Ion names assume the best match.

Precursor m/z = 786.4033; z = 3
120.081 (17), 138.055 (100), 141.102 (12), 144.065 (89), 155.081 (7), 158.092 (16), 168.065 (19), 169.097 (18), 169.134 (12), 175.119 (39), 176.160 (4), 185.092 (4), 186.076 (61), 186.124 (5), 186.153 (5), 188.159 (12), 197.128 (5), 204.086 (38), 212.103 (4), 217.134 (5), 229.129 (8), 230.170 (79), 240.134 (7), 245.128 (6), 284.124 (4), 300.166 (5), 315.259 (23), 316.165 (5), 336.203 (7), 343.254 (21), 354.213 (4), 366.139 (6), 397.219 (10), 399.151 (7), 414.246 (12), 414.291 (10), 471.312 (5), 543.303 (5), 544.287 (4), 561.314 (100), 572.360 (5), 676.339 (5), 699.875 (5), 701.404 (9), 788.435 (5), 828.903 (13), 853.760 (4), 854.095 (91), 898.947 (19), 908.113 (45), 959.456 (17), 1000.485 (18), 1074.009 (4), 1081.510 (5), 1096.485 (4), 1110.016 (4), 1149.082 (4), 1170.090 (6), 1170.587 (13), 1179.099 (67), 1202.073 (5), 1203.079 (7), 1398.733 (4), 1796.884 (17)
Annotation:
immonium F 120.081
y1-NH3 158.092
y1 175.119
y2-NH3 229.129
whole tag 230.170
internal PAA 240.134
internal EPG 284.124
y3-NH3 300.166
a1 315.259
internal FPA 316.165
b1 343.254
y4-NH3 397.219
internal PGED 399.151
y4 414.246
b2 414.291
b3 471.312
y5-NH3 544.287
y5 561.314
b4 572.360
y6 676.339
b11^2 699.875
b5 701.404
b6 788.435
y15^2 828.903
b15^2 898.947
y9 959.456
precursor^2 1179.099
b11 1398.733
b15 1796.884
Putative peptide: [TMT6plex]-LAGTESPVREEPGEDFPAAR, 99%
Calculated monoisotopic mass: 2356.1862 Da; Taxon: Homo sapiens

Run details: Species: Homo sapiens. Recorded for this sample: run type: fraction series; strain: HaCaT; material: keratinocyte cell line; extract: Jacalin lectin enriched desialylated O-glycopeptides; method: TMT10plex, Orbitrap Fusion, HCD/ETD; mixed conditions: wild type, GALNT1 knockout, GALNT2 knockout, GALNT3 knockout (three clones each); fraction: high pH fraction 3. Proteins were subjected to digestion with trypsin.